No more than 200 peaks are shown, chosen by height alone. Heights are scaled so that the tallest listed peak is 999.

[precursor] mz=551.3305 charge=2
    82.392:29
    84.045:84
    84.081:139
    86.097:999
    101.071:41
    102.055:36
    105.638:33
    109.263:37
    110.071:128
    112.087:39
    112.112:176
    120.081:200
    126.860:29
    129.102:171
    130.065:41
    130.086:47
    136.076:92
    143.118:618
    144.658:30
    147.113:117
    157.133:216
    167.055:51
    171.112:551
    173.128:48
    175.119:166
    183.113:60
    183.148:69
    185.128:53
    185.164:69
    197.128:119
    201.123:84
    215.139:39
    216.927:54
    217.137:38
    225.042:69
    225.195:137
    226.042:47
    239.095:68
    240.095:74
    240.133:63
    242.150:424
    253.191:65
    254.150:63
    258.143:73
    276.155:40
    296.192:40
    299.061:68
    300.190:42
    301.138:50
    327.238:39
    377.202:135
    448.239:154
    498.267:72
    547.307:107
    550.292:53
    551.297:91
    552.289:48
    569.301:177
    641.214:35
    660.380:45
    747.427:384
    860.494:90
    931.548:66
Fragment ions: 84.045 imm. E-H2O; 84.081 imm. K-NH3; 86.097 imm. L/I; 102.055 imm. E; 129.102 y1-H2O; 130.086 y1-NH3; 143.118 a2; 147.113 y1; 157.133 internal LA-CO; 171.112 b2; 173.128 internal IS-CO; 183.113 internal IS-H2O; 185.128 internal LA; 201.123 internal IS; 242.150 b3; 258.143 y2-H2O; 276.155 y2; 300.190 internal SLV; 377.202 y3; 448.239 y4; 547.307 y5; 747.427 y7; 931.548 y9
Candidate: GLAISLVATEK
Estimated confidence: confident, 99%
Chemical formula: C49H88N12O16
Theoretical neutral mass: 1100.6441 Da
Explained intensity: 62%
Bond coverage: 8 of 10
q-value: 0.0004
Protein match: ATP-dependent RNA helicase DDX1 (Ddx1, Q641Y8)
Protein positions: 613-623
Observed mass: 1100.646 Da

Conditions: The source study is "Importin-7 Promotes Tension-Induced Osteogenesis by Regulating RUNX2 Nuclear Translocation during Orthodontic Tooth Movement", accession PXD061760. The biological material was derived from Rattus norvegicus. The sample: material: bone marrow mesenchymal stem cells (lysate); pull-down: IgG control; extract: immunoprecipitate. Enzyme: trypsin. Tandem mass spectra were obtained on Q Exactive. The software merged each recognised isotope cluster into one peak at charge 1.